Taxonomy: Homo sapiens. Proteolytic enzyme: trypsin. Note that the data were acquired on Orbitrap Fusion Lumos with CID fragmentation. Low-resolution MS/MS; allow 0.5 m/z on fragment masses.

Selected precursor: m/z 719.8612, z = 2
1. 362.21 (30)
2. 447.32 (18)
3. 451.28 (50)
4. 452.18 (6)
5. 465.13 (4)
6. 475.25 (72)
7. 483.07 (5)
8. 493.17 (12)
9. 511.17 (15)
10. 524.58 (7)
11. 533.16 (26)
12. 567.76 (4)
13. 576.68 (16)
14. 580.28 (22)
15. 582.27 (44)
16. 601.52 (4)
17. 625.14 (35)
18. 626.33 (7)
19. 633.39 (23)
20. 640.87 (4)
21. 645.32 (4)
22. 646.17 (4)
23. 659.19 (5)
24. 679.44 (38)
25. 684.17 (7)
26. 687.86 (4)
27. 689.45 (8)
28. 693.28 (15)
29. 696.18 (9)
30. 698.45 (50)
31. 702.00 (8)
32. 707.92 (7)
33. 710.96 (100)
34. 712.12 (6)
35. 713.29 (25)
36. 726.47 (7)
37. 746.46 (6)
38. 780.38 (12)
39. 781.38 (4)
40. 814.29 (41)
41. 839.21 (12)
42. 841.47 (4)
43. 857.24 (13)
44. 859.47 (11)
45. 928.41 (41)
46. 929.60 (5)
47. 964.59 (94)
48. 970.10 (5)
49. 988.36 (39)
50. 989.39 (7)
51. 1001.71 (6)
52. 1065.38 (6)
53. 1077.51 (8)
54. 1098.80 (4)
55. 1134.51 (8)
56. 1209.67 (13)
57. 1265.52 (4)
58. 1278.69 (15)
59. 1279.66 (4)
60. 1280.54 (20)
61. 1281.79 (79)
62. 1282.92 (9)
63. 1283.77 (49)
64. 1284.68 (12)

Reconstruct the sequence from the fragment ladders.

From precursor m/z 719.8612 and charge 2+, the neutral mass comes to 1437.708 Da.

y ladder, starting at 19.018 for water plus a proton, read from the C-terminus:
y1 451.28: +432.26 = K(+304.21)
y2 582.27: +130.99 = M
y3 713.29: +131.02 = M
y4 814.29: +101.00 = T
y5 928.41: +114.12 = N
y6 1065.38: +136.97 = H
y8 1265.52: +200.14 = tentatively A + E, or L/I + S, or T + V, order unknown
Whole peptide (MH+) minus the last y ion: 173.20 = a gap of unknown composition

b-ion ladder, read starting at the N-terminus, from a single proton (1.007):
b? 511.17: +510.16 = a gap of unknown composition
b? 625.14: +113.97 = N
b? 857.24: +232.10 = tentatively M + T, order unknown
b? 988.36: +131.12 = M
From the final b ion to the full peptide (MH+, water subtracted): 432.34 = K(+304.21)

Putting the steps together: <173.20><200.14>HNTMMK(tmtpro). This is not a full sequence.

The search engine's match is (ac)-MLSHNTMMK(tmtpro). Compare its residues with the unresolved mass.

173.20 Da is (ac)-M, whose residues add up to 173.051.
200.14 Da is LS, whose residues add up to 200.116.
Total: 1437.710 Da calculated, 1437.708 Da from the precursor.

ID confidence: 99%
Labelled peaks: y1 +K(tmtpro) 451.28; y2 +M 582.27; y3 +M 713.29; y4 +T 814.29; y5 +N 928.41; y6 +H 1065.38; y6++ 533.16; y7++ +S 576.68; y8 +L 1265.52; y8++ 633.39; b4 511.17; b5 +N 625.14; b7 +TM 857.24; b8 +M 988.36; y7-H2O 1134.51; y7-H2O++ 567.76; b4-H2O 493.17; b7-H2O 839.21; prec-H2O++ 710.96; y1 iso1 452.18; b5 iso1 626.33; y5 iso1 929.60; b8 iso1 989.39